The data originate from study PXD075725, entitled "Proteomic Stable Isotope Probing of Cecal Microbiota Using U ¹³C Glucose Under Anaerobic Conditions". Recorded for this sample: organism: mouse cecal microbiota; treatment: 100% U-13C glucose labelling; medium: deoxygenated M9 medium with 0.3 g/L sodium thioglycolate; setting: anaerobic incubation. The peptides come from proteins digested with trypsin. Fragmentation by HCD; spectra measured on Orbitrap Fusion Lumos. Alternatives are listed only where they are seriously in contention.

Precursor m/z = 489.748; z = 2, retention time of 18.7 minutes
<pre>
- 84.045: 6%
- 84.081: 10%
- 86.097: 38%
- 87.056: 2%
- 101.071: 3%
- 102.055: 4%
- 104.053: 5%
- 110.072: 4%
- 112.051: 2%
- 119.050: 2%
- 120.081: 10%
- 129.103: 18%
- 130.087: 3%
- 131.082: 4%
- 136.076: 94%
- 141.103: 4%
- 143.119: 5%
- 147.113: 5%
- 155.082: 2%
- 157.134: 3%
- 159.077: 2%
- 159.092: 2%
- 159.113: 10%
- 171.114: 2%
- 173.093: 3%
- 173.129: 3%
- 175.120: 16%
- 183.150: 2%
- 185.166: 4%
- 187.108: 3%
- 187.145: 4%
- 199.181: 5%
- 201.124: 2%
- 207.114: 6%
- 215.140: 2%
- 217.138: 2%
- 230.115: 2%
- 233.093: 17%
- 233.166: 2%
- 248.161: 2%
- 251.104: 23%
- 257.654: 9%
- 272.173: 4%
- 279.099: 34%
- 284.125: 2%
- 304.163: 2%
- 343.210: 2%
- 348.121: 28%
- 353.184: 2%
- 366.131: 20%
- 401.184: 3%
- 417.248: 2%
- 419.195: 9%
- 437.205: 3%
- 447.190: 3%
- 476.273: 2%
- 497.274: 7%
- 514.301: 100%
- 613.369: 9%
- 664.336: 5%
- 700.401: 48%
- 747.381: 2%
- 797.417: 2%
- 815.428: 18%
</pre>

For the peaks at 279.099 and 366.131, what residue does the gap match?
Gap: 87.032 | Match: serine (S) | Residue mass: 87.032

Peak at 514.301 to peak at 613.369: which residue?
The spacing of 99.068 matches valine (V), whose residue mass is 99.068.

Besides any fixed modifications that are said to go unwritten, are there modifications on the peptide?
None.

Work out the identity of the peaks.
- 514.30: y4
- 136.08: Y immonium
- 700.40: y6
- 86.10: L/I immonium
- 279.10: b2
- 348.12: b3-H2O
- 251.10: a2
- 366.13: b3
- 815.43: y7
- 175.12: y1
- 159.11: internal-SV-CO
- 257.65: y4²⁺
- 613.37: y5
- 497.27: y4-NH3
- 84.05: E-H2O immonium
- 102.06: E immonium
- 447.19: b4-H2O
- 187.11: internal-SV
- 417.25: y3
- 797.42: y7-H2O
- 304.16: y2

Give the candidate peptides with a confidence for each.
YDSVPLER
Probability correct: 0.99

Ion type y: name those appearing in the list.
y1, y2, y3, y4, y5, y6 and y7.